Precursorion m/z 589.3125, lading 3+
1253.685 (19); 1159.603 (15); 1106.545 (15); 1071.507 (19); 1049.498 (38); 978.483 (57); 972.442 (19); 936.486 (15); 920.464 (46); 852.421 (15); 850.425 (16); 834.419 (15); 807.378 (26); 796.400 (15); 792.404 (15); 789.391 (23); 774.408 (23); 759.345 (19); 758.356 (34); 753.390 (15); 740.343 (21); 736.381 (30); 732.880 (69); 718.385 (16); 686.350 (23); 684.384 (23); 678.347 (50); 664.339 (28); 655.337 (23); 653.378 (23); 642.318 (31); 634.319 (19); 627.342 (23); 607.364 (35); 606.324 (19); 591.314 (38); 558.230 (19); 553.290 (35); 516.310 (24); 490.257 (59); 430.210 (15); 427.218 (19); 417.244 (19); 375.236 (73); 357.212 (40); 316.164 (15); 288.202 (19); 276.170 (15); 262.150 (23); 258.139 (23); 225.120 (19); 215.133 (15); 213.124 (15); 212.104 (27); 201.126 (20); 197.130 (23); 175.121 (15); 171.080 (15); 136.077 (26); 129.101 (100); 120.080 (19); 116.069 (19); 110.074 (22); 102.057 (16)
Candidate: STLPNFKQNEFSVVR
Posterior probability: 90%
Could also be: none found
Precursor mass error: -0.1 ppm
Bond coverage: 6 of 14
Stretches of unproven order: S1-L3, P4-N5, F6-K7, N9-E10, F11-V14
Interpreted peaks: 175.121 [y1] | 607.364 [y5] | 850.425 [y7] | 978.483 [y8] | 1253.685 [y10] | 627.342 [y10++] | 732.880 [y12++] | 796.400 [b14++] | 718.385 [y6-H2O] | 171.080 [b2-H2O] | 642.318 [b6-H2O] | 102.057 [immonium E] | 120.080 [immonium F]

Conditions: Organism: Cyprinus carpio. Recorded for this sample: material: skin mucus; treatment: Ichthyophthirius multifiliis exposure by cohabitation; time: 1 day post-exposure; group: exposed 1 day. Proteins were cut into peptides with trypsin. Analysis was carried out on TripleTOF 5600.